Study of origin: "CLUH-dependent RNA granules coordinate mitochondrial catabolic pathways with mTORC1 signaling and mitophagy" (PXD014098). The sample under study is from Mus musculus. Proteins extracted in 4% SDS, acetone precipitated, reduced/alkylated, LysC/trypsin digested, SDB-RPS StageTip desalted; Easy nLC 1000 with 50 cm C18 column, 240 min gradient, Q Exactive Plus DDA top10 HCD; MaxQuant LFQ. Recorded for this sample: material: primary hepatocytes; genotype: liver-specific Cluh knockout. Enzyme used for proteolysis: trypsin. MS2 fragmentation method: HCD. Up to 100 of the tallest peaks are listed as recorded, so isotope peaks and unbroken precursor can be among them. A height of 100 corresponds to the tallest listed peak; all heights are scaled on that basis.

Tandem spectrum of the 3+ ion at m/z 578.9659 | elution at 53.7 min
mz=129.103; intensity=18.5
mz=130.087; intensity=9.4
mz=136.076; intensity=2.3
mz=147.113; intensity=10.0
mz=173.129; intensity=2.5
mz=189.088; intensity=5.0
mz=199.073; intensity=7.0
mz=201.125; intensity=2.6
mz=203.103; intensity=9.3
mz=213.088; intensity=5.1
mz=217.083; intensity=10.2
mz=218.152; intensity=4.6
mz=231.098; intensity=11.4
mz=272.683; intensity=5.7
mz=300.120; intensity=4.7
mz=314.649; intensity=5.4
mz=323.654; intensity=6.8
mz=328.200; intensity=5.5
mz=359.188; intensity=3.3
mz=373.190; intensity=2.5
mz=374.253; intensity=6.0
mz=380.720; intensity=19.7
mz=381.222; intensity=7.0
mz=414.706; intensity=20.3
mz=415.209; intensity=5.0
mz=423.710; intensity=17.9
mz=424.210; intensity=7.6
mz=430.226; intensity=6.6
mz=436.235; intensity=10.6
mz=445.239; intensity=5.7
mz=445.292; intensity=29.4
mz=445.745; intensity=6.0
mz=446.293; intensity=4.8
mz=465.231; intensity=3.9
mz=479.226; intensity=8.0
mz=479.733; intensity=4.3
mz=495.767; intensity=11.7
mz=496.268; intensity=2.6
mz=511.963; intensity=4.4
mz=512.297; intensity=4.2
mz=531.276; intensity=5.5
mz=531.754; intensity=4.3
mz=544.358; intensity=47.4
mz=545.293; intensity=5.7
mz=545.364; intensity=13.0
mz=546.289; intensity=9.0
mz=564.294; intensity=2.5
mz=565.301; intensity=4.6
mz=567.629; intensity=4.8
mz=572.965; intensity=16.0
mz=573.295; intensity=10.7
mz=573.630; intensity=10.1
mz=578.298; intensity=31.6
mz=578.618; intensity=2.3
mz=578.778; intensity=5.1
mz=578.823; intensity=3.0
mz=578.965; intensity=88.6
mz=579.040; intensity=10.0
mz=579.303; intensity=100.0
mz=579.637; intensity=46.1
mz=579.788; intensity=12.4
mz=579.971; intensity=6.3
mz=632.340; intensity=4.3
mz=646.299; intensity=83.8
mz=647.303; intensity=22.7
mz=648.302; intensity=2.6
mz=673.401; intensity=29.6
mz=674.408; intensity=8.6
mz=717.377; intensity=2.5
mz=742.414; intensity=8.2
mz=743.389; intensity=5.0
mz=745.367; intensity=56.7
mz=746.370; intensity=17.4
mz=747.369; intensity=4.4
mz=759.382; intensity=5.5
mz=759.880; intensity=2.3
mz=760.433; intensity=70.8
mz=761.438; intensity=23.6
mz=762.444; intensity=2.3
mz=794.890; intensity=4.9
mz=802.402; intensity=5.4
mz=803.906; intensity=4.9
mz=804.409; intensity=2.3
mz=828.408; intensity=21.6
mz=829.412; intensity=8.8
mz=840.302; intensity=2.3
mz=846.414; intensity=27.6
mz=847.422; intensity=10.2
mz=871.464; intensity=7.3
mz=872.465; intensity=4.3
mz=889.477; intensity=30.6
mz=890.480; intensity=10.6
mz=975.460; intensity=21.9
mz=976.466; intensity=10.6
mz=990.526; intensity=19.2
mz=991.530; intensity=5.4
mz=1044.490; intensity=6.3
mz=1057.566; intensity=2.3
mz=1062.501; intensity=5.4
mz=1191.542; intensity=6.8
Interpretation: RLC[Carbamidomethyl]TDVTESEVARAK (0.99)
Modified residues: carbamidomethylation on C3
Formula: C70H123N23O26S
Theoretical neutral mass: 1733.8730 Da
Error: +1.6 ppm
Bonds covered: 12 of 14
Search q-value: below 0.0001
From protein: Mitochondrial-processing peptidase subunit beta (Pmpcb, Q9CXT8)
Residues: 387-401
Species: Mus musculus
Measured neutral mass: 1733.876 Da
Order taken from the database: R1-C3
Marked peaks:
ion	m/z
y1-H2O	129.103
y1-NH3	130.087
y1	147.113
int(TD-CO)	189.088
int(TD-H2O)	199.073
y2-NH3	201.125
int(TE-CO)	203.103
int(TE-H2O)	213.088
int(TD)	217.083
y2	218.152
int(TE)	231.098
y5^2	272.683
b5-H2O^2	314.649
b5^2	323.654
y6-H2O^2	328.200
b6^2	373.190
y3	374.253
y7^2	380.720
y7^2 iso1	381.222
b7-H2O^2	414.706
b7-H2O^2 iso1	415.209
b7^2	423.710
b7^2 iso1	424.210
b3	430.226
y8-H2O^2	436.235
y8^2	445.239
y4	445.292
y8^2 iso1	445.745
y4 iso1	446.293
b8-H2O^2	479.226
y9^2	495.767
y9^2 iso1	496.268
b4	531.276
b9^2	531.754
y5	544.358
y10^2	545.293
y5 iso1	545.364
p-H2O^3	572.965
p-H2O^3 iso1	573.295
p-H2O^3 iso2	573.630
p^3	578.965
p^3 iso1	579.303
p^3 iso2	579.637
p^3 iso3	579.971
b5	646.299
b5 iso1	647.303
b5 iso2	648.302
y6	673.401
y6 iso1	674.408
a6	717.377
y7-H2O	742.414
b6	745.367
b6 iso1	746.370
b6 iso2	747.369
b13^2	759.382
b13^2 iso1	759.880
y7	760.433
y7 iso1	761.438
y7 iso2	762.444
b14^2	794.890
b7-H2O	828.408
b7-H2O iso1	829.412
b7	846.414
b7 iso1	847.422
y8-H2O	871.464
y8-H2O iso1	872.465
y8	889.477
y8 iso1	890.480
b8	975.460
b8 iso1	976.466
y9	990.526
y9 iso1	991.530
b9-H2O	1044.490
b9	1062.501
b10	1191.542